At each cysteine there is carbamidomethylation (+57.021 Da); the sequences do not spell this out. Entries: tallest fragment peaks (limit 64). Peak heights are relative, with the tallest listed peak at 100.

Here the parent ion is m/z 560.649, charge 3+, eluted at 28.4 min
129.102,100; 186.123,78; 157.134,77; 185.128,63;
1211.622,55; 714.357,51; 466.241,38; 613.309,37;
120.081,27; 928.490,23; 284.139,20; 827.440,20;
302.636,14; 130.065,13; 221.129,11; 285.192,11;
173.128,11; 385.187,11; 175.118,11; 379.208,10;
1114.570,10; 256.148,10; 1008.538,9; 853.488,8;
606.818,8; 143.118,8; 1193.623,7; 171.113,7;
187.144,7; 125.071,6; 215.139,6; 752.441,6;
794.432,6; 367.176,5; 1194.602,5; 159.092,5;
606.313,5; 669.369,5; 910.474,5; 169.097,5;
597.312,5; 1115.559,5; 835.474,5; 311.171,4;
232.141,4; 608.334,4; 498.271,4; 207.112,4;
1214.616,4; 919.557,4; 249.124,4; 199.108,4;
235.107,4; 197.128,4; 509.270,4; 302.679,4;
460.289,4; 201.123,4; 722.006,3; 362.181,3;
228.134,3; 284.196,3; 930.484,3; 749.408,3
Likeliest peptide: LAVGKPWTLTFSFGR
How sure: 0.99
Modified residues: none; Theoretical neutral mass: 1678.9195 Da; Intensity explained: 74%; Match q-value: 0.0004; From protein: Fructose-bisphosphate aldolase (LOC100832935, I1GXE4); Residues: 285-299; Order not shown by the fragments: L1-A2, G4-K5
Assignments:
129.102,100 unknown; 186.123,78 GK internal; 157.134,77 a2; 185.128,63 b2;
1211.622,55 y10; 714.357,51 y6; 466.241,38 y4; 613.309,37 y5;
120.081,27 imm F; 928.490,23 y8; 284.139,20 PW internal; 827.440,20 y7;
302.636,14 unknown; 130.065,13 unknown; 221.129,11 TF-28 internal; 285.192,11 VGK internal;
173.128,11 unknown; 385.187,11 PWT internal; 175.118,11 y1; 379.208,10 y3;
1114.570,10 y9; 256.148,10 unknown; 1008.538,9 unknown; 853.488,8 b8;
606.818,8 unknown; 143.118,8 AV-28 internal; 1193.623,7 y10-18; 171.113,7 AV internal;
187.144,7 TL-28 internal; 125.071,6 unknown; 215.139,6 TL internal; 752.441,6 b7;
794.432,6 unknown; 367.176,5 PWT-18 internal; 1194.602,5 y10-17; 159.092,5 imm W;
606.313,5 y10^2; 669.369,5 unknown; 910.474,5 y8-18; 169.097,5 unknown;
597.312,5 y10-18^2; 1115.559,5 unknown; 835.474,5 b8-18; 311.171,4 unknown;
232.141,4 y2; 608.334,4 unknown; 498.271,4 PWTL internal; 207.112,4 FS-28 internal;
1214.616,4 unknown; 919.557,4 unknown; 249.124,4 TF internal; 199.108,4 unknown;
235.107,4 FS internal; 197.128,4 TL-18 internal; 509.270,4 unknown; 302.679,4 unknown;
460.289,4 unknown; 201.123,4 unknown; 722.006,3 unknown; 362.181,3 y3-17;
228.134,3 AVG internal; 284.196,3 b3; 930.484,3 unknown; 749.408,3 unknown

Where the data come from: Biological source: Brachypodium distachyon. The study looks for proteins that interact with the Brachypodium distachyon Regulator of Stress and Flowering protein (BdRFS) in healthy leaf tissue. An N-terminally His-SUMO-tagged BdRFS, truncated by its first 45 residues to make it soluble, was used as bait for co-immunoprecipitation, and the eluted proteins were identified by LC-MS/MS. Conditions of this sample: material: leaf; health: healthy; extract: co-immunoprecipitation eluate, in-gel trypsin digest. The protease here was trypsin. Instrument and fragmentation method: Q Exactive HF, HCD.